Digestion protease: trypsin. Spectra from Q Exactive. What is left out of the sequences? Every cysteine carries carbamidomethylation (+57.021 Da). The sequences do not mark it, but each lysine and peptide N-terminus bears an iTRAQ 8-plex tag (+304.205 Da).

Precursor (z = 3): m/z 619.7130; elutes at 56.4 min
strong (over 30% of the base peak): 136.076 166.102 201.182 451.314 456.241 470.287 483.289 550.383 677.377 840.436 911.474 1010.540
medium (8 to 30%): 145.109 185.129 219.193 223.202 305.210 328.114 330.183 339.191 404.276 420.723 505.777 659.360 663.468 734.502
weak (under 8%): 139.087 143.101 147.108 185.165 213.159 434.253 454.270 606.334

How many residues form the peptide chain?
A total of 12 residues.

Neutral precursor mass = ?
1856.117 Da, from (m/z − 1.00728) × 3.

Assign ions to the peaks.
451.314 is y1+, 550.383 is y2+, 663.468 is y3+, 734.502 is y4+, 434.253 is b1+, 606.334 is b3+, 677.377 is b4+, 840.436 is b5+, 911.474 is b6+, 1010.540 is b7+, 659.360 is b4-H2O+, 185.129 is int(LA), 185.165 is int(VL-CO), 213.159 is int(VL), 136.076 is Imm-Y, 305.210 is tag ion

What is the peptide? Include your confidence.
EATAYAVLALVK [very high]

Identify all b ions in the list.
b1, b3, b4, b5, b6 and b7.